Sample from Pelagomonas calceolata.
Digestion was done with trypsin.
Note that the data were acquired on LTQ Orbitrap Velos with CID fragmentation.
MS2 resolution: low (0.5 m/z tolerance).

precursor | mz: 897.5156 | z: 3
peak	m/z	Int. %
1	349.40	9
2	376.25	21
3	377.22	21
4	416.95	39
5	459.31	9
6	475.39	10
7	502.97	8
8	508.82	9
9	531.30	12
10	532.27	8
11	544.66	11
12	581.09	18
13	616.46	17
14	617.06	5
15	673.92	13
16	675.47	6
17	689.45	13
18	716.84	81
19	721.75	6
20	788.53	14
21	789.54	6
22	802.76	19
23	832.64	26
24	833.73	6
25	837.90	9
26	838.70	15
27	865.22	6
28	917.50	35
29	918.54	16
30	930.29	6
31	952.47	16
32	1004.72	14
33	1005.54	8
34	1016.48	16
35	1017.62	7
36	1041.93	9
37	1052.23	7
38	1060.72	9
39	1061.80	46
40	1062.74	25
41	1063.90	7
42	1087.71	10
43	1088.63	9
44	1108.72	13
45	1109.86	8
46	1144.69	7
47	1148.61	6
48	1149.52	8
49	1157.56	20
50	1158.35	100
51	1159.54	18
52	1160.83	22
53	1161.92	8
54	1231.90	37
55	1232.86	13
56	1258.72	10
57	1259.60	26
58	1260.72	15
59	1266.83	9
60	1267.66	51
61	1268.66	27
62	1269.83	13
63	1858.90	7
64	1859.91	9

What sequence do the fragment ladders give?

The precursor sits at m/z 897.5156 with charge 3+, so the neutral mass is 2689.525 Da.

With water plus a proton (19.018) as the starting point, the y ladder from the C-terminus reads:
y1 376.25: +357.23 = K(+229.16)
y2 475.39: +99.14 = V
y3 832.64: +357.25 = K(+229.16)
y5 1004.72: +172.08 = possibly A + T, or D + G (order not shown)
y6 1061.80: +57.08 = G
y7 1160.83: +99.03 = V
y8 1231.90: +71.07 = A
Subtracting the last y ion from MH+: 1458.63 = an unresolved gap

Series: b; read from: N-terminus; start: a proton (1.007):
b1 377.22: +376.21 = F with the terminal +229.16
b? 689.45: +312.23 = a mass that would fit R + R
b? 788.53: +99.08 = V
b? 917.50: +128.97 = E
b? 1016.48: +98.98 = V
b? 1087.71: +71.23 = A
b? 1144.69: +56.98 = G
b? 1259.60: +114.91 = D
b? 1858.90: +599.30 = an unresolved gap
Last b ion to whole peptide (MH+, less water): 813.62 = an unresolved gap

The complement of y 1231.90 lies 200.04 from b 1259.60: possibly A + E, or L/I + S, or T + V (order not shown)

Putting the steps together: (+229.16)-F<312.23>VEVAGD<200.04>AVG<172.08>K(+229.16)VK(+229.16). This is not a full sequence.

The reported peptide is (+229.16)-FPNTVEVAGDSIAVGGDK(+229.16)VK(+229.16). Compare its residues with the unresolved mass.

312.23 = PNT (calculated 312.143)
200.04 = SI (calculated 200.116)
172.08 = GD (calculated 172.048)
The peptide's calculated mass is 2689.526 Da.

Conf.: high
Marked peaks:
* 349.40 = a1
* 376.25 = y1
* 377.22 = b1
* 416.95 = y3²⁺
* 459.31 = b6²⁺
* 475.39 = y2
* 502.97 = y5²⁺
* 508.82 = b7²⁺
* 531.30 = y6²⁺
* 581.09 = y7²⁺
* 616.46 = y8²⁺
* 673.92 = b11²⁺
* 689.45 = b4
* 716.84 = y10²⁺
* 788.53 = b5
* 789.54 = b5 isotope
* 802.76 = y12²⁺
* 832.64 = y3
* 833.73 = y3 isotope
* 837.90 = y13²⁺
* 917.50 = b6
* 918.54 = b6 isotope
* 930.29 = b17²⁺
* 952.47 = y15²⁺
* 1004.72 = y5
* 1005.54 = y5 isotope
* 1016.48 = b7
* 1017.62 = b7 isotope
* 1052.23 = y17²⁺
* 1061.80 = y6
* 1062.74 = y6 isotope
* 1087.71 = b8
* 1108.72 = b18²⁺
* 1144.69 = b9
* 1148.61 = y19-H2O²⁺
* 1157.56 = y19²⁺
* 1158.35 = b19²⁺
* 1160.83 = y7
* 1161.92 = y7 isotope
* 1231.90 = y8
* 1232.86 = y8 isotope
* 1259.60 = b10
* 1260.72 = b10 isotope
* 1858.90 = b17
* 1859.91 = b17 isotope